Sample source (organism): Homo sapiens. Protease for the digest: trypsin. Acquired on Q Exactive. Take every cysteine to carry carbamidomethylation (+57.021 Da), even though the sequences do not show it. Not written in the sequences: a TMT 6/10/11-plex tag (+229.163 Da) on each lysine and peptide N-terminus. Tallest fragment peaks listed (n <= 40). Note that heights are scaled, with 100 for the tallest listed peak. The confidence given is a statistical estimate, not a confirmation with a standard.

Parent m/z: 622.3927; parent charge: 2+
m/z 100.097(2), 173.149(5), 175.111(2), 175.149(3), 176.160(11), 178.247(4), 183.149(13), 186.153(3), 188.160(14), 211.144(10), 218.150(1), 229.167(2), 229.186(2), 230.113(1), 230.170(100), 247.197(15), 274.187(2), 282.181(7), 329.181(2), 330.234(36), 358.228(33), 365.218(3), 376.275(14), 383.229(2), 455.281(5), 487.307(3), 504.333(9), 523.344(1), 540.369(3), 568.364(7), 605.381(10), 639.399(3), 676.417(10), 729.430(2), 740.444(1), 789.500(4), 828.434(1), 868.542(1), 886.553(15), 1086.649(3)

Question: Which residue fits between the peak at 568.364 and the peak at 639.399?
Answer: Subtraction gives 71.035, which matches the residue mass of alanine (A) (71.037).

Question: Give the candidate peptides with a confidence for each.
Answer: QPLATQK
Assignment confidence: secure, 99%
Other candidates: nothing close

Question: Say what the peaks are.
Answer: 183.149 [int PL-CO] | 211.144 [int PL] | 230.113 [int TQ] | 230.170 [intact tag] | 282.181 [int PLA] | 330.234 [a1] | 358.228 [b1] | 376.275 [y1] | 383.229 [int PLAT] | 455.281 [b2] | 487.307 [y2-NH3] | 504.333 [y2] | 540.369 [a3] | 568.364 [b3] | 605.381 [y3] | 639.399 [b4] | 676.417 [y4] | 740.444 [b5] | 789.500 [y5] | 868.542 [y6-H2O] | 886.553 [y6]

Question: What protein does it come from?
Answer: Microtubule-associated protein 1B (MAP1B, P46821), residues 513 to 519.

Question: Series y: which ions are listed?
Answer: y1, y2, y3, y4, y5 and y6.

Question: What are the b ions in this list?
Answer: b1, b2, b3, b4 and b5.

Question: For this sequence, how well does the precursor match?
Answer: Calculated m/z 622.3924 implies an error of +0.5 ppm.